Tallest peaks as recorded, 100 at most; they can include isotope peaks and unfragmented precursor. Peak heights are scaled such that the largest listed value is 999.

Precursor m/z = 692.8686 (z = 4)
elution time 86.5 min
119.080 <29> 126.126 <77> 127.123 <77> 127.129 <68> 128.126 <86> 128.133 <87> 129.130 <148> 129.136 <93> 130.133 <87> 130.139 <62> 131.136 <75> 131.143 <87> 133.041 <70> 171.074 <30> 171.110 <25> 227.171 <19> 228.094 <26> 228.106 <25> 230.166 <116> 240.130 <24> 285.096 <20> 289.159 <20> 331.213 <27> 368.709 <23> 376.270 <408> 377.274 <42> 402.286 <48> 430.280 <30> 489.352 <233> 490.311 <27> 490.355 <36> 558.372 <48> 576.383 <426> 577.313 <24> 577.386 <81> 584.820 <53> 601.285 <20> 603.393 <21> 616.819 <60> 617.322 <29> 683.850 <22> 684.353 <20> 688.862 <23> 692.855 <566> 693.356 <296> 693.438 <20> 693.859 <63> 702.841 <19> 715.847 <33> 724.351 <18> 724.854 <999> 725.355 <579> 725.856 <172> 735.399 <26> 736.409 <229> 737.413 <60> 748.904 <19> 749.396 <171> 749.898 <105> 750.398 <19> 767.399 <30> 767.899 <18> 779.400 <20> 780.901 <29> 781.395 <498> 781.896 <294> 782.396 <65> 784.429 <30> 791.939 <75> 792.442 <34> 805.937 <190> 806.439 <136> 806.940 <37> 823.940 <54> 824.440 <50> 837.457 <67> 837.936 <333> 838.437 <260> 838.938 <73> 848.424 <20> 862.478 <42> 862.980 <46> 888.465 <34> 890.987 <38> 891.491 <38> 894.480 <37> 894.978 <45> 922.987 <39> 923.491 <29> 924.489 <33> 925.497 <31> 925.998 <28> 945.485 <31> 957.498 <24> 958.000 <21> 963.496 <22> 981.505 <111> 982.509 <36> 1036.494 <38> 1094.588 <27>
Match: [TMT6plex]-TVM[Oxidation]VGDRLDTDILLGSTC[Carbamidomethyl]SLK[TMT6plex] (confidence 99%)
Monoisotopic mass: 2767.4865 Da | Mass error: -14.9 ppm | Share of listed intensity explained: 72% | Bonds covered: 15 of 20 | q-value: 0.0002 | From protein: Glycerol-3-phosphate phosphatase (Pgp, Q8CHP8)
Fragment matches: 126.126 = reporter, 127.123 = reporter, 127.129 = reporter, 128.126 = reporter, 128.133 = reporter, 129.130 = reporter, 129.136 = reporter, 130.133 = reporter, 130.139 = reporter, 131.136 = reporter, 131.143 = reporter, 133.041 = immonium C(cam), 171.110 = LG internal, 227.171 = IL internal, 230.166 = whole tag, 331.213 = b1, 368.709 = y4++, 376.270 = y1, 377.274 = y1 13C, 402.286 = a2, 430.280 = b2, 489.352 = y2, 490.355 = y2 13C, 558.372 = y3-H2O, 576.383 = y3, 577.313 = b3, 577.386 = y3 13C, 616.819 = b9++, 617.322 = b9++ 13C, 715.847 = b11-H2O++, 724.854 = b11++, 725.355 = b11++ 13C, 725.856 = b11++ 13C2, 736.409 = y4, 737.413 = y4 13C, 781.395 = b12++, 781.896 = b12++ 13C, 782.396 = b12++ 13C2, 784.429 = b6-CH4SO, 837.457 = y5, 837.936 = b13++, 838.437 = b13++ 13C, 838.938 = b13++ 13C2, 848.424 = b6, 894.480 = b14++, 894.978 = b14++ 13C, 922.987 = b15++, 923.491 = precursor+++, 924.489 = y6, 925.497 = y6 13C, 957.498 = b16-H2O++, 958.000 = b16-H2O++ 13C, 963.496 = y7-H2O, 981.505 = y7, 982.509 = y7 13C, 1094.588 = y8

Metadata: Source organism: Mus musculus. Conditions of this sample: run type: fraction series; material: striatum; mixed conditions: vehicle + L-dopa and sitagliptin + L-dopa; fraction: fraction 07. Proteolysis: trypsin. Fragmentation by HCD; spectra measured on Orbitrap Exploris 240.